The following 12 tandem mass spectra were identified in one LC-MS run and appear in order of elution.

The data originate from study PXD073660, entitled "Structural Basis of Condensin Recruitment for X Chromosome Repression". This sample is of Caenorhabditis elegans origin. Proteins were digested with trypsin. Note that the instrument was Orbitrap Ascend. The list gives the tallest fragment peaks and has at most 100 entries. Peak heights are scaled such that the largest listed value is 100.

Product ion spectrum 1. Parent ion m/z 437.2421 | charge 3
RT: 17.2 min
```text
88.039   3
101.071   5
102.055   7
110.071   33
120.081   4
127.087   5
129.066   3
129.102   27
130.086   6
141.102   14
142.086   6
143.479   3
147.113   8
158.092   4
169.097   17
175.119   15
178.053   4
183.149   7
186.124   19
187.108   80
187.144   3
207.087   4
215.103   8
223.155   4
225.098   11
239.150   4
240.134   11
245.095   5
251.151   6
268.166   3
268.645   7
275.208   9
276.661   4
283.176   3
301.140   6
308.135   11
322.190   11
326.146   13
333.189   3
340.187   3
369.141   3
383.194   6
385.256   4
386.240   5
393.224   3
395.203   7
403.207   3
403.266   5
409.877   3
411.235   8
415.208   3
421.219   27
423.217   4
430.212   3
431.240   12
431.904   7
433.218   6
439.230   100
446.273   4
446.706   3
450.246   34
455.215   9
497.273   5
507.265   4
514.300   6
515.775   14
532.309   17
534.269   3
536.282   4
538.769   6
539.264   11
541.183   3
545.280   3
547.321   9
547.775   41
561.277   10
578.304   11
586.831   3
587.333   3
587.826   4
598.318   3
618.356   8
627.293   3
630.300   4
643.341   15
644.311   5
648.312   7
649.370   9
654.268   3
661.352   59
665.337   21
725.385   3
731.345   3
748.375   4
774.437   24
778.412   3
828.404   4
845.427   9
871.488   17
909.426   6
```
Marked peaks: 101.07 immonium Q, 102.06 immonium E, 110.07 immonium H, 129.10 y1-H2O, 130.09 y1-NH3, 147.11 y1, 207.09 b2-H2O, 225.10 b2, 268.65 b5(2+), 275.21 y2, 308.14 b3-H2O, 326.15 b3, 340.19 int(PLE), 385.26 y3-H2O, 386.24 y3-NH3, 403.27 y3, 411.24 a4, 421.22 b4-H2O, 431.24 p-H2O(3+), 439.23 b4, 514.30 y4-H2O, 532.31 y4, 536.28 b5, 586.83 y10(2+), 587.33 y10(2+) iso1, 643.34 y5-H2O, 649.37 b6, 661.35 y5, 725.39 int(PLEEQK), 774.44 y6, 778.41 b7, 871.49 y7
Shortlist: {"HSTLPLEEQKK": "very high"}
Another precursor seems to contribute: HLEGEKATLSAR (3+, m/z 437.91): 175.12 y1, 251.15 b2, 333.19 y3, 446.27 y4, 547.32 y5, 618.36 y6

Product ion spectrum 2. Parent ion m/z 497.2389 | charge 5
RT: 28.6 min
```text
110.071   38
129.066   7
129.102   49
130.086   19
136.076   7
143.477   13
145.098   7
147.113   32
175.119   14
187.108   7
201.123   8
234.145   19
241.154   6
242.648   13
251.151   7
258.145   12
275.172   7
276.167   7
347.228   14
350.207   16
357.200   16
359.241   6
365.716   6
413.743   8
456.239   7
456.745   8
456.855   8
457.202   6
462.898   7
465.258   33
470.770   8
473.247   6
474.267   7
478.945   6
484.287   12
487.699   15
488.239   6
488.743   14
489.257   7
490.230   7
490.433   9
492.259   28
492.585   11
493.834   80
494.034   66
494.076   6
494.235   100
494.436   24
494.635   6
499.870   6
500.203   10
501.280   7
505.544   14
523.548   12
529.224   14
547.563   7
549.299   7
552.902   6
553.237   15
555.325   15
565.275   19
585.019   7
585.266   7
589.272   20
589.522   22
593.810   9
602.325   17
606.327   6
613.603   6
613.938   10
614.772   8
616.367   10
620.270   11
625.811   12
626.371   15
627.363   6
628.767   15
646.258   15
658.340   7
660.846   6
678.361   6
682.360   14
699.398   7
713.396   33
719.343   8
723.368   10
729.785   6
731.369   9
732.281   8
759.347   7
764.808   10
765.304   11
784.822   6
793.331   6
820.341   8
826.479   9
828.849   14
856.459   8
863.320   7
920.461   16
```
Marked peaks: 110.07 immonium H, 129.10 y1-H2O, 130.09 y1-NH3, 147.11 y1, 234.15 y2, 242.65 y4(2+), 276.17 y8(3+), 347.23 y3, 357.20 y7(2+), 413.74 y8(2+), 484.29 y4, 487.70 b8-NH3(2+), 493.83 p-NH3(5+), 494.03 p-NH3(5+) iso1, 494.24 p-NH3(5+) iso2, 494.44 p-NH3(5+) iso3, 505.54 b12(3+), 529.22 b13(3+), 549.30 y11(2+), 552.90 b14(3+), 555.33 y5, 628.77 b10(2+), 713.40 y7, 784.82 b13-NH3(2+), 793.33 b13(2+), 820.34 b14-NH3(2+), 826.48 y8, 828.85 b14(2+)
Shortlist: {"KMEESRDDQHEEAALSAAHLSK": "very high"}

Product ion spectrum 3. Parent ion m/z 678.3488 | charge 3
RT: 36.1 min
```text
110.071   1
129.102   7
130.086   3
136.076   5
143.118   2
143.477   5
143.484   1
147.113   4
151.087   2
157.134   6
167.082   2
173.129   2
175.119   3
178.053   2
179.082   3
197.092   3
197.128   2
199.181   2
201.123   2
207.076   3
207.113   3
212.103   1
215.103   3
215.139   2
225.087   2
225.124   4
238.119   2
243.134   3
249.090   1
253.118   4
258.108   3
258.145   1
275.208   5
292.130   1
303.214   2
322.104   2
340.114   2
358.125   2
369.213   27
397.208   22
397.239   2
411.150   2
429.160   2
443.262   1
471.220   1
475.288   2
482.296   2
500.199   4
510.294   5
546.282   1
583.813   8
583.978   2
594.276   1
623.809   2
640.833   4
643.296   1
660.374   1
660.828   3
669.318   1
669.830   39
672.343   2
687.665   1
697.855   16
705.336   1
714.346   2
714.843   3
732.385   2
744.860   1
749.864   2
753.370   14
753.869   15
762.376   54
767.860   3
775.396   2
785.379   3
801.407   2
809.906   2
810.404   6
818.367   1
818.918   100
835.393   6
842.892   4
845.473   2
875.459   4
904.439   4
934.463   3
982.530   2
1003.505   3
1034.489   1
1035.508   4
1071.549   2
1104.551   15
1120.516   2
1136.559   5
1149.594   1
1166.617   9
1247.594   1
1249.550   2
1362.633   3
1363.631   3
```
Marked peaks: 110.07 immonium H, 129.10 y1-H2O, 130.09 y1-NH3, 147.11 y1, 212.10 int(NP), 215.14 int(IE-CO), 225.12 int(IE-H2O), 243.13 int(IE), 258.11 int(EQ), 258.15 int(EK), 275.21 y2, 369.21 a4, 397.21 b4, 471.22 int(IENN), 475.29 y4, 482.30 a5, 510.29 b5, 583.81 y10(2+), 583.98 y15(3+), 640.83 y11(2+), 672.34 p-H2O(3+), 697.86 y12(2+), 732.39 y6, 753.37 b7, 753.87 y13-NH3(2+), 762.38 y13(2+), 809.91 y14-H2O(2+), 810.40 y14-NH3(2+), 818.92 y14(2+), 845.47 y7, 875.46 y15(2+), 982.53 y8, 1149.59 y10-NH3, 1166.62 y10
Shortlist: {"(pyro)-QTAIIENNPSHLEQAEKK": "very high"}

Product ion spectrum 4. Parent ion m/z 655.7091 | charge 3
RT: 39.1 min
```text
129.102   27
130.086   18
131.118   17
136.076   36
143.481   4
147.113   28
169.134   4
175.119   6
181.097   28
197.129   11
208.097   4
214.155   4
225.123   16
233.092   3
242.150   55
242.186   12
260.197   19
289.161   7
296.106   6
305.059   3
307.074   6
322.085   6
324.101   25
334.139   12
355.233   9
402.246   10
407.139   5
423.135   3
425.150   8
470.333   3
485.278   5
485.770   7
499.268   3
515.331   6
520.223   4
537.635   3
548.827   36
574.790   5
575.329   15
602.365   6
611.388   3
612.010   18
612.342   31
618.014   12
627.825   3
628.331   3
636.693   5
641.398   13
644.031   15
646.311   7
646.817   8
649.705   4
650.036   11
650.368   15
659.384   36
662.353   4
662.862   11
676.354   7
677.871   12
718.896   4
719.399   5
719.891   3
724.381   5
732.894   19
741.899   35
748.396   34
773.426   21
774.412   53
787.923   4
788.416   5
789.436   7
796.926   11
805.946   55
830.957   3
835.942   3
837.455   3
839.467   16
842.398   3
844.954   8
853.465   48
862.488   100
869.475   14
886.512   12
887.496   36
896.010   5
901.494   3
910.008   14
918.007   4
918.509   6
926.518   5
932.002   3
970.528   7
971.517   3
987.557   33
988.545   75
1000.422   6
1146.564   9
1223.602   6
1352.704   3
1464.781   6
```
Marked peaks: 129.10 y1-H2O, 130.09 y1-NH3, 147.11 y1, 214.16 a2, 225.12 b2-NH3, 242.15 b2, 242.19 y2-H2O, 260.20 y2, 355.23 b3, 470.33 y4, 537.64 y14(3+), 548.83 y10(2+), 575.33 y15(3+), 611.39 b5, 618.01 y16(3+), 641.40 y6, 649.71 p-H2O(3+), 650.04 p-NH3(3+), 650.37 p-NH3(3+) iso1, 662.86 b11(2+), 677.87 y12(2+), 719.89 b12(2+), 732.89 y13-H2O(2+), 741.90 y13(2+), 748.40 b13(2+), 787.92 b14-H2O(2+), 788.42 b14-NH3(2+), 796.93 b14(2+), 805.95 y14(2+), 844.95 b15-NH3(2+), 853.47 b15(2+), 862.49 y15(2+), 869.48 b7, 901.49 b16-NH3(2+), 910.01 b16(2+), 918.01 y16-NH3(2+), 918.51 y16-NH3(2+) iso1, 926.52 y16(2+), 1464.78 y13-H2O
Shortlist: {"LQLKQEEIRADNGPIIK": "very high"}

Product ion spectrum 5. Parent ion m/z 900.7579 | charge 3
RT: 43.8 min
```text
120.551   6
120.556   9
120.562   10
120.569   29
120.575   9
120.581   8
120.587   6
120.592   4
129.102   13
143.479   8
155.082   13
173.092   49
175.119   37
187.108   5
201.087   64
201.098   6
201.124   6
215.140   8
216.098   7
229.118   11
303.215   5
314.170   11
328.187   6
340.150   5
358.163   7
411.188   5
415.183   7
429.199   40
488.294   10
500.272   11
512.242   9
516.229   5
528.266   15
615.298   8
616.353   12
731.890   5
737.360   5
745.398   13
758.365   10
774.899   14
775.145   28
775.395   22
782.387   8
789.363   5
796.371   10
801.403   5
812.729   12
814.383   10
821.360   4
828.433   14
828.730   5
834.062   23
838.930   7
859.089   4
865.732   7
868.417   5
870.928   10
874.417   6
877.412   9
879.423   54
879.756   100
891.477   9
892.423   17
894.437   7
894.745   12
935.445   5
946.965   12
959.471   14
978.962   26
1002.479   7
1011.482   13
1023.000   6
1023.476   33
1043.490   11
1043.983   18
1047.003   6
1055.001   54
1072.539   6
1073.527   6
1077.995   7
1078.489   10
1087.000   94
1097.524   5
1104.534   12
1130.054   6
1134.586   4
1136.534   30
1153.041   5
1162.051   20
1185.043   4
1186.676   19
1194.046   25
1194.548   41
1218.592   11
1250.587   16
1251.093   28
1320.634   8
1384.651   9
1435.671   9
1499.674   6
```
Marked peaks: 173.09 a2, 175.12 y1, 187.11 int(VS), 201.09 b2, 201.12 int(LD-CO), 215.14 int(TI), 229.12 int(LD), 303.22 y2, 314.17 b3, 328.19 int(LDV), 340.15 int(ELD-H2O), 358.16 int(ELD), 411.19 b4-H2O, 429.20 b4, 488.29 y4, 500.27 a5, 512.24 y8(2+), 528.27 b5, 615.30 b6, 616.35 y5, 745.40 y6, 782.39 y13-CH4SO(2+), 796.37 y20(3+), 814.38 y13(2+), 828.43 y7-CH4SO, 834.06 y21(3+), 838.93 y14-CH4SO(2+), 870.93 y14(2+), 874.42 y7-H2O, 879.42 p-CH4SO(3+), 879.76 p-CH4SO(3+) iso1, 892.42 y7, 894.75 p-H2O(3+), 935.45 y15(2+), 946.97 y16-CH4SO(2+), 959.47 y8-CH4SO, 978.96 y16(2+), 1011.48 y17-CH4SO(2+), 1023.48 y8, 1043.49 y17(2+), 1043.98 y17(2+) iso1, 1055.00 y18-CH4SO(2+), 1078.00 y18-H2O(2+), 1078.49 y18-NH3(2+), 1087.00 y18(2+), 1162.05 y20-CH4SO(2+), 1185.04 y20-H2O(2+), 1194.05 y20(2+), 1194.55 y20(2+) iso1, 1218.59 y21-CH4SO(2+), 1250.59 y21(2+), 1251.09 y21(2+) iso1, 1320.63 y11-CH4SO, 1384.65 y11, 1435.67 y12-CH4SO, 1499.67 y12
Shortlist: {"AELDVSESELKDM(ox)TIMM(ox)EQGQKR": "high"}

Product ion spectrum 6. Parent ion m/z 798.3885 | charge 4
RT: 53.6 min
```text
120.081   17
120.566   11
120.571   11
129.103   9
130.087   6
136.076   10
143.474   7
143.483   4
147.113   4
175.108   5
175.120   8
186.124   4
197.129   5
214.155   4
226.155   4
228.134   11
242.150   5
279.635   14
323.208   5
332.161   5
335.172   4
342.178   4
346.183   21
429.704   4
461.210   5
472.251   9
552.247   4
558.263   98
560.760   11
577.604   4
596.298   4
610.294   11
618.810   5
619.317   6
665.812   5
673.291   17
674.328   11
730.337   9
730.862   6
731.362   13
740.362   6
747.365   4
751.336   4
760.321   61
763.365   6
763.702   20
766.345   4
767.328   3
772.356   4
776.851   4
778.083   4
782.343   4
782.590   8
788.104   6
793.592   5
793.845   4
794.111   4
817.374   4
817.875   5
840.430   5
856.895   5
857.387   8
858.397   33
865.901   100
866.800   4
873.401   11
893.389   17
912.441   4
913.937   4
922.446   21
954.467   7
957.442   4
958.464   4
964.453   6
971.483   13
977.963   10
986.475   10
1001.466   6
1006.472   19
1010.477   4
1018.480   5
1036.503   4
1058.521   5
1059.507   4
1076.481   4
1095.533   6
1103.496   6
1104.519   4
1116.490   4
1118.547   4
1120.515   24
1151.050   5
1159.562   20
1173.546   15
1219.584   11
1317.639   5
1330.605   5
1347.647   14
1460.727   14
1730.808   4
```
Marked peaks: 136.08 immonium Y, 175.12 y1, 214.16 int(QI-CO), 226.16 int(PK), 228.13 int(LN), 242.15 int(QI), 279.64 y5(2+), 323.21 int(PPK), 342.18 int(NVQ), 346.18 y3, 461.21 y4, 552.25 b9-NH3(2+), 558.26 y5, 560.76 b9(2+), 577.60 y15(3+), 610.29 b10(2+), 665.81 b11-NH3(2+), 673.29 y6, 674.33 b11(2+), 730.34 int(PPKYED), 730.86 b12(2+), 760.32 y7, 817.37 y14(2+), 817.88 y14(2+) iso1, 856.90 y15-H2O(2+), 857.39 y15-NH3(2+), 865.90 y15(2+), 873.40 y8, 893.39 b7, 913.94 y16-NH3(2+), 922.45 y16(2+), 971.48 y25(3+), 977.96 y17-NH3(2+), 986.48 y17(2+), 1001.47 y9, 1006.47 b8, 1095.53 b18(2+), 1103.50 b9-NH3, 1116.49 y10, 1120.52 b9, 1151.05 b19-NH3(2+), 1159.56 b19(2+), 1219.58 b10, 1330.61 b11-NH3, 1347.65 b11, 1460.73 b12, 1730.81 y15
Shortlist: {"YDEKEDLLNVQIPPKYEDQISDPDGNR": "very high"}

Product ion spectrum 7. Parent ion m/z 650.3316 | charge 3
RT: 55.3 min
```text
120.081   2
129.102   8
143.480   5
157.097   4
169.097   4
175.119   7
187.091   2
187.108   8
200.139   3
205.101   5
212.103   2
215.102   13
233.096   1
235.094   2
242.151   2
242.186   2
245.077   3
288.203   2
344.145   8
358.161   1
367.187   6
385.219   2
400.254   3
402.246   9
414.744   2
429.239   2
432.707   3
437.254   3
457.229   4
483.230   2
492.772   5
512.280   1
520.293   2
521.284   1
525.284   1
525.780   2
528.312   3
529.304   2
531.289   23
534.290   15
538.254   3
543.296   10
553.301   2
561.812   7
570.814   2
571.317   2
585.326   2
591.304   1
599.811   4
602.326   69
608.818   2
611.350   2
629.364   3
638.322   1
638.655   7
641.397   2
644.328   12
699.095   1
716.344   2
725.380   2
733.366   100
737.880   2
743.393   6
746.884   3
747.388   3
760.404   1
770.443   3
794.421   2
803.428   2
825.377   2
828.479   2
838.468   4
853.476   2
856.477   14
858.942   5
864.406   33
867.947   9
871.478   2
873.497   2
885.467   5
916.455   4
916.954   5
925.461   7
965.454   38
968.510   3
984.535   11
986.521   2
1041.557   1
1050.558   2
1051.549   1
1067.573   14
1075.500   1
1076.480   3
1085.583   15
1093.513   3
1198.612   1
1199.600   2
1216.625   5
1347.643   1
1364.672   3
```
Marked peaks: 175.12 y1, 187.11 a2, 205.10 int(TM-CO), 215.10 b2, 233.10 int(TM), 242.15 int(LQ), 242.19 int(LK), 245.08 int(DE), 288.20 y2, 344.15 b3, 358.16 int(DEL), 367.19 y6(2+), 385.22 y3-NH3, 400.25 int(LKGT), 402.25 y3, 432.71 y7(2+), 457.23 b4, 483.23 y8(2+), 492.77 b9(2+), 531.29 y4, 534.29 b10-H2O(2+), 538.25 y9-H2O(2+), 543.30 b10(2+), 585.33 b5, 599.81 b11-H2O(2+), 602.33 y5, 608.82 b11(2+), 644.33 p-H2O(3+), 716.34 y6-NH3, 725.38 b7-H2O, 733.37 y6, 737.88 y13-H2O(2+), 743.39 b7, 746.88 y13(2+), 747.39 y13(2+) iso1, 794.42 y14-H2O(2+), 803.43 y14(2+), 828.48 a8, 838.47 b8-H2O, 856.48 b8, 858.94 y15-H2O(2+), 864.41 y7, 867.95 y15(2+), 916.46 y16-H2O(2+), 916.95 y16-NH3(2+), 925.46 y16(2+), 965.45 y8, 984.54 b9, 1067.57 b10-H2O, 1075.50 y9-H2O, 1076.48 y9-NH3, 1085.58 b10, 1093.51 y9, 1198.61 b11-H2O, 1199.60 b11-NH3, 1216.63 b11, 1364.67 y12
Shortlist: {"VDELKGTLQTMMAENIR": "very high"}

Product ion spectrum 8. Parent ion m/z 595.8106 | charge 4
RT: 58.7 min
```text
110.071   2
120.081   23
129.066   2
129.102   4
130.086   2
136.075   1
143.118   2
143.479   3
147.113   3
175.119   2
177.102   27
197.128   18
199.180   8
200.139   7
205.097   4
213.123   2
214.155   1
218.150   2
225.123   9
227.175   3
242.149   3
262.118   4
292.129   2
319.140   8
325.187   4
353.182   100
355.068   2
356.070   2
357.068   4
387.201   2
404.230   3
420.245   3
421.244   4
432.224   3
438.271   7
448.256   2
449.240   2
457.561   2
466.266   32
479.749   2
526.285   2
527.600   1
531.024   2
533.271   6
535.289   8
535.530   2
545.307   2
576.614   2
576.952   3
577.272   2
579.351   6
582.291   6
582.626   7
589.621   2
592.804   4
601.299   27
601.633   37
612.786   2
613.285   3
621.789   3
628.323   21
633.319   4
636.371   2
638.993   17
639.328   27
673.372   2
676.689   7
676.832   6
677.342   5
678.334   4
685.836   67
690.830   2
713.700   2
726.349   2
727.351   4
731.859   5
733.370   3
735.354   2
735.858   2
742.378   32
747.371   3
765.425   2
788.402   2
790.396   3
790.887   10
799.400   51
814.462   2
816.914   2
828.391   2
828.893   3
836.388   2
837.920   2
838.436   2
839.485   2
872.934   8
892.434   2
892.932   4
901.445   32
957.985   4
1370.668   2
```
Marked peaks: 110.07 immonium H, 120.08 immonium F, 129.10 y1-H2O, 130.09 y1-NH3, 147.11 y1, 177.10 int(GF-CO), 197.13 a2, 199.18 int(LL-CO), 200.14 y2-H2O, 205.10 int(GF), 214.16 int(LQ-CO), 218.15 y2, 225.12 b2, 227.18 int(LL), 242.15 int(LQ), 262.12 int(FN), 319.14 int(GFN), 325.19 a3, 353.18 b3, 420.25 y7(2+), 432.22 int(LGFN), 438.27 a4, 448.26 b4-H2O, 449.24 b4-NH3, 457.56 y12(3+), 466.27 b4, 526.29 y9-H2O(2+), 533.27 y14(3+), 535.29 y9(2+), 579.35 b5, 582.29 y15(3+), 582.63 y15(3+) iso1, 592.80 y10(2+), 601.30 y16(3+), 601.63 y16(3+) iso1, 628.32 y11(2+), 636.37 b6, 638.99 y17(3+), 639.33 y17(3+) iso1, 676.69 y18(3+), 676.83 y12-H2O(2+), 685.84 y12(2+), 733.37 y13-H2O(2+), 742.38 y13(2+), 765.43 b7-H2O, 790.40 y14-H2O(2+), 790.89 y14-NH3(2+), 799.40 y14(2+), 839.49 y7, 872.93 y15(2+), 892.43 y16-H2O(2+), 892.93 y16-NH3(2+), 901.45 y16(2+), 957.99 y17(2+), 1370.67 y12
Shortlist: {"(pyro)-QLQLLGFNIDADTEKREHAAK": "very high"}

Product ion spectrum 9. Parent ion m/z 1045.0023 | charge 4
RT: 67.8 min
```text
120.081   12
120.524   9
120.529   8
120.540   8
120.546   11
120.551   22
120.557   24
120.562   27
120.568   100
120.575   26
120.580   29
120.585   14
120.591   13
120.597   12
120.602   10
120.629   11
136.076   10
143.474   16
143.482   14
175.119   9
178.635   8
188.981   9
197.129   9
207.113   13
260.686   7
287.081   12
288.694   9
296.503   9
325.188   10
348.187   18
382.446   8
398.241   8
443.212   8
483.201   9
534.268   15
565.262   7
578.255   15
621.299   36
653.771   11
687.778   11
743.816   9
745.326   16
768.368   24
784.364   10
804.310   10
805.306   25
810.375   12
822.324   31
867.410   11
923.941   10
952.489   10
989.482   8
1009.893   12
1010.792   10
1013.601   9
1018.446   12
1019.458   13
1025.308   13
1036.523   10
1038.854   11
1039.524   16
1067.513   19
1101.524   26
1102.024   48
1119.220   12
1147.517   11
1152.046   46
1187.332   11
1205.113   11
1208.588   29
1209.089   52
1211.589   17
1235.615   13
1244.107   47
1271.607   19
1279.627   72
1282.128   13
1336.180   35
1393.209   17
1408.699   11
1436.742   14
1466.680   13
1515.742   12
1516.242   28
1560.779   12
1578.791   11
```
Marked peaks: 120.08 immonium F, 207.11 a2, 325.19 int(PVQ), 348.19 y3, 534.27 y4, 578.26 b5, 621.30 y5, 768.37 y6, 804.31 b7-H2O, 822.32 b7, 952.49 y8, 1018.45 b9, 1019.46 b9 iso1, 1067.51 y9, 1101.52 y19(2+), 1102.02 y19(2+) iso1, 1119.22 y30(3+), 1152.05 y20(2+), 1208.59 y21(2+), 1209.09 y21(2+) iso1, 1244.11 y22(2+), 1279.63 y23(2+), 1336.18 y24(2+), 1466.68 y13, 1516.24 y27(2+)
Shortlist: {"SFNTQDEPVQC(cam)SLIAALTDIQIEHGDQVDALFSWNSK": "high"}

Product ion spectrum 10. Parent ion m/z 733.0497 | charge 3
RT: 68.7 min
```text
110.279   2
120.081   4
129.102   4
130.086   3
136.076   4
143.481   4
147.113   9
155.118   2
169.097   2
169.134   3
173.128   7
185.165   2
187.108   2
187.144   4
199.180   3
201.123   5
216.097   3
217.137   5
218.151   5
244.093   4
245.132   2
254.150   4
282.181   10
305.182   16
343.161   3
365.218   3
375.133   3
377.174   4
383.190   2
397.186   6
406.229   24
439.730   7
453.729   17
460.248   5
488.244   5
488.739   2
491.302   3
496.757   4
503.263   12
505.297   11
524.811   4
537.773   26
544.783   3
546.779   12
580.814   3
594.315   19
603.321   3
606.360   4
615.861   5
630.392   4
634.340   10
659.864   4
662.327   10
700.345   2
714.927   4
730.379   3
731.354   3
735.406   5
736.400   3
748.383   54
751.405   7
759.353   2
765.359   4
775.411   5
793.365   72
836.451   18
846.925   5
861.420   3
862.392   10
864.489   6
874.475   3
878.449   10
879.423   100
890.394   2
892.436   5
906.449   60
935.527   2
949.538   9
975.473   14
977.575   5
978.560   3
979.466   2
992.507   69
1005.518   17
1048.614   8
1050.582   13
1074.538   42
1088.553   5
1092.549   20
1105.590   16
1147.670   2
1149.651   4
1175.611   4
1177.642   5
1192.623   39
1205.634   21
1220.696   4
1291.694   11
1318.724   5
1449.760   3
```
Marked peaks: 129.10 a2, 130.09 y1-NH3, 136.08 immonium Y, 147.11 y1, 169.10 int(VS-H2O), 187.11 int(VS), 201.12 y2-NH3, 216.10 int(NE-CO), 217.14 int(MI-CO), 218.15 y2, 244.09 int(NE), 245.13 int(MI), 305.18 y3, 343.16 int(NEV), 375.13 int(MNE), 397.19 b7(2+), 406.23 y4, 453.73 b8(2+), 488.24 y9-NH3(2+), 496.76 y9(2+), 503.26 b9(2+), 505.30 y5, 537.77 b10-H2O(2+), 544.78 y10-NH3(2+), 546.78 b10(2+), 594.32 b11-H2O(2+), 603.32 b11(2+), 634.34 y6, 659.86 b12(2+), 662.33 b6, 730.38 y7-H2O, 731.35 y7-NH3, 748.38 y7, 793.37 b7, 846.93 b15(2+), 861.42 y8-H2O, 862.39 y8-NH3, 878.45 a8, 879.42 y8, 906.45 b8, 975.47 y9-NH3, 992.51 y9, 1005.52 b9, 1074.54 b10-H2O, 1092.55 b10, 1105.59 y10, 1177.64 a11, 1192.62 y11, 1205.63 b11, 1291.69 y12, 1318.72 b12, 1449.76 b13
Shortlist: {"GVRDYAMIVSLLMNEVTSAK": "very high"}

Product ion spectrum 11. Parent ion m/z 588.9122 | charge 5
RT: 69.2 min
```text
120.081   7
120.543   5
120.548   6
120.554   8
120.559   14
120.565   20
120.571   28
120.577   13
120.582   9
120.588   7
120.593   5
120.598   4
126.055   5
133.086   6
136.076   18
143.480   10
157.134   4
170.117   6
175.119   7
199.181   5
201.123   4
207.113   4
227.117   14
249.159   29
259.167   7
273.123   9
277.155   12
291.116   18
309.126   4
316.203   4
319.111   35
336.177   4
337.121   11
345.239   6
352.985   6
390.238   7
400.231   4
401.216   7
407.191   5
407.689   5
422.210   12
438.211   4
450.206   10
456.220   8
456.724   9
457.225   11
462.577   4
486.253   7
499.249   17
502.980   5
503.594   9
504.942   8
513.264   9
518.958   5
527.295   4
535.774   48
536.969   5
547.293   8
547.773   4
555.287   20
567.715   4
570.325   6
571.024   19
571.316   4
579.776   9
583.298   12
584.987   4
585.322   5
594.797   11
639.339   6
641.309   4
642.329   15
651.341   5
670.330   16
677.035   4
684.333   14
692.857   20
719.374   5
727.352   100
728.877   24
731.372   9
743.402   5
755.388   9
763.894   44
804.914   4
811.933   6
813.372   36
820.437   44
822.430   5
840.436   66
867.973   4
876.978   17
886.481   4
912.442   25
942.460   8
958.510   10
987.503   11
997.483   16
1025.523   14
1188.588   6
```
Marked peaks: 136.08 immonium Y, 390.24 int(IYL), 407.19 b7(2+), 438.21 b4-H2O, 456.22 b4, 456.72 b8(2+), 457.23 int(VEEV), 513.26 b9(2+), 527.30 a5, 547.29 y15(3+), 555.29 b5, 584.99 y16(3+), 585.32 y16(3+) iso1, 594.80 b10(2+), 639.34 y17(3+), 641.31 int(PSVEEV), 642.33 y11(2+), 651.34 b11(2+), 677.04 y18(3+), 684.33 b6, 692.86 y12(2+), 719.37 y13-H2O(2+), 743.40 b13(2+), 755.39 y14-NH3(2+), 763.89 y14(2+), 813.37 b7, 820.44 y15(2+), 867.97 y16-H2O(2+), 876.98 y16(2+), 912.44 b8, 942.46 y8, 958.51 y17(2+), 1025.52 b9, 1188.59 b10
Shortlist: {"DRPSVEEVIYLLAATELVHVDSDKNK": "very high"}

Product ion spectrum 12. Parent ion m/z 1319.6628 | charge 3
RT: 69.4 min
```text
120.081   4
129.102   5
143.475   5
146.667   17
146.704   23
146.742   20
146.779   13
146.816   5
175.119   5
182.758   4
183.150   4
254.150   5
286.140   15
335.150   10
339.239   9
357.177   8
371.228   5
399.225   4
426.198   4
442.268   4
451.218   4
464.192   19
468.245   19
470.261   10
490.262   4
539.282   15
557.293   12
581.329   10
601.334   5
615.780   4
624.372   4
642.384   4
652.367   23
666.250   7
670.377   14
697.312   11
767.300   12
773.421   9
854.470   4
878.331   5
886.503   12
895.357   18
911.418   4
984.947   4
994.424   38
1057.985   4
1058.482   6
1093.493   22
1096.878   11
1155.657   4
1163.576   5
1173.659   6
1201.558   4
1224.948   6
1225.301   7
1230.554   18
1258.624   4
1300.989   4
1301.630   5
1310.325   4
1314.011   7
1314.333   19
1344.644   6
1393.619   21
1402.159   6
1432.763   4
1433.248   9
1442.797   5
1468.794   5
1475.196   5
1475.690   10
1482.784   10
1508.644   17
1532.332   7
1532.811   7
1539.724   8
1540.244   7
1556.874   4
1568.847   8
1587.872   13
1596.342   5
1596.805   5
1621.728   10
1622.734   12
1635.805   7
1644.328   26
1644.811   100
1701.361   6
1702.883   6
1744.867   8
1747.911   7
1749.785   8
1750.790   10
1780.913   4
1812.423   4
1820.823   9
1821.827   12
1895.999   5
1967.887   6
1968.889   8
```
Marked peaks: 120.08 immonium F, 175.12 y1, 286.14 b3, 335.15 y2, 339.24 int(PIK), 357.18 int(QLD), 371.23 a4, 399.23 b4, 442.27 a5, 464.19 y3, 470.26 b5, 539.28 b6-H2O, 557.29 b6, 601.33 int(PIKFD), 615.78 y10(2+), 642.38 a7, 652.37 b7-H2O, 666.25 y5, 670.38 b7, 697.31 y11(2+), 767.30 y6, 878.33 y7-NH3, 895.36 y7, 994.42 y8, 1057.99 y17(2+), 1058.48 y17(2+) iso1, 1093.49 y9, 1201.56 y20(2+), 1230.55 y10, 1393.62 y11, 1442.80 b14, 1475.20 y25(2+), 1475.69 y25(2+) iso1, 1508.64 y12, 1621.73 y13, 1622.73 y13 iso1, 1635.81 y28-NH3(2+), 1749.79 y14, 1750.79 y14 iso1, 1820.82 y15, 1821.83 y15 iso1, 1967.89 y16, 1968.89 y16 iso1
Shortlist: {"LGDLASIPIKFDTAISTVFFAQLDYHVVQTSDEC(cam)R": "very high"}